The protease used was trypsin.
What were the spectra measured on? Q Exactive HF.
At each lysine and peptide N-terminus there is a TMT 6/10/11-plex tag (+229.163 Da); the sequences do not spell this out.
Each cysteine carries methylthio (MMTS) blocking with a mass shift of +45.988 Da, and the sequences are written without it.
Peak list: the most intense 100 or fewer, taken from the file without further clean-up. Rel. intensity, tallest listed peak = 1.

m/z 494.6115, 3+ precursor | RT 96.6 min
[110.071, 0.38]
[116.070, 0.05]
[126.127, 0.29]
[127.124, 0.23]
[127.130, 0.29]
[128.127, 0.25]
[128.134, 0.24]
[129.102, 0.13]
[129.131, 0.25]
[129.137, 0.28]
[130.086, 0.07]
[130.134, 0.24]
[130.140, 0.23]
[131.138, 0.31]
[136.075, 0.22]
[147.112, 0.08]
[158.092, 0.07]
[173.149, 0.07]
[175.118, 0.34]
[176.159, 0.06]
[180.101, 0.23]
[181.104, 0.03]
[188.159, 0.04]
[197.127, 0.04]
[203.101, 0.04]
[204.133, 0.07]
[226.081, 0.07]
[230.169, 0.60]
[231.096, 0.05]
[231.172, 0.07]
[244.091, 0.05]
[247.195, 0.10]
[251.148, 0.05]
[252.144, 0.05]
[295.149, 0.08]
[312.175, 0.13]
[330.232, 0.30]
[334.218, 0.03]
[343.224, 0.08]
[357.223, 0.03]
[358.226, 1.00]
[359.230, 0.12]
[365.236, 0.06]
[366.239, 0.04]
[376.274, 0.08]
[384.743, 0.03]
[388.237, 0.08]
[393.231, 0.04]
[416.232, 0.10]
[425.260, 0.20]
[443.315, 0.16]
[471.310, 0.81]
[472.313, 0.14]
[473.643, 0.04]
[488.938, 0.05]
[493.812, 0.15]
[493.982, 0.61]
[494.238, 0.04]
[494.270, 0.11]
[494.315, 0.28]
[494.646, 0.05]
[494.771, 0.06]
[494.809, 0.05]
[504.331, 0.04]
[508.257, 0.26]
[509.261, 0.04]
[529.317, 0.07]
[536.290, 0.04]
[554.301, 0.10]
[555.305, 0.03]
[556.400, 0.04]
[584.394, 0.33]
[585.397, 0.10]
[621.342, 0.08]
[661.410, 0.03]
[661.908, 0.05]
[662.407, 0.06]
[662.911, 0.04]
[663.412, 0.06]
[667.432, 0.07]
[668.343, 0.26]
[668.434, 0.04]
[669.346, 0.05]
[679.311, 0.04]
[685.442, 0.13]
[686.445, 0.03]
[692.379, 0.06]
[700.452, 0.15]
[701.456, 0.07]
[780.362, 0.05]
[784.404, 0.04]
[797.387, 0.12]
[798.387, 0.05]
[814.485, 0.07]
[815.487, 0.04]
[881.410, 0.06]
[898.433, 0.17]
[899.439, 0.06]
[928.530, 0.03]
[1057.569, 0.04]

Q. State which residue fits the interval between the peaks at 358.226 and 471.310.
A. Delta = 113.084; match: leucine or isoleucine (L/I) (residue mass 113.084).

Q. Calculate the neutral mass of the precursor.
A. First m/z − 1.00728, then × 3: 1480.813 Da.

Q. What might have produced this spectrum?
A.
#1 QLLTENELHR: 99%

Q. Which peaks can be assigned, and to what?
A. 110.071 [imm H]; 126.127 [tag reporter]; 127.124 [tag reporter]; 127.130 [tag reporter]; 128.127 [tag reporter]; 128.134 [tag reporter]; 129.131 [tag reporter]; 129.137 [tag reporter]; 130.134 [tag reporter]; 130.140 [tag reporter]; 131.138 [tag reporter]; 158.092 [y1-NH3]; 175.118 [y1]; 203.101 [int TE-CO]; 226.081 [int EN-H2O]; 230.169 [intact tag]; 231.096 [int TE]; 231.172 [intact tag iso1]; 244.091 [int EN]; 251.148 [int LH]; 295.149 [y2-NH3]; 312.175 [y2]; 330.232 [a1]; 358.226 [b1]; 359.230 [b1 iso1]; 425.260 [y3]; 443.315 [a2]; 471.310 [b2]; 472.313 [b2 iso1]; 488.938 [p-NH3^3]; 536.290 [y4-H2O]; 554.301 [y4]; 555.305 [y4 iso1]; 556.400 [a3]; 584.394 [b3]; 585.397 [b3 iso1]; 667.432 [b4-H2O]; 668.343 [y5]; 668.434 [b4-H2O iso1]; 669.346 [y5 iso1]; 685.442 [b4]; 686.445 [b4 iso1]; 780.362 [y6-NH3]; 797.387 [y6]; 798.387 [y6 iso1]; 814.485 [b5]; 815.487 [b5 iso1]; 881.410 [y7-NH3]; 898.433 [y7]; 899.439 [y7 iso1]; 928.530 [b6]; 1057.569 [b7]

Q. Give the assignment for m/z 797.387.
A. The identity of the m/z 797.387 peak is y6: the last 6 residues (ENELHR), charge 1+.

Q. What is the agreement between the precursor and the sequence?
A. Error -5.0 ppm vs. calculated m/z 494.6140.

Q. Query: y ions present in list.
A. y1, y2, y3, y4, y5, y6 and y7.

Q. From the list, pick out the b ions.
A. b1, b2, b3, b4, b5, b6 and b7.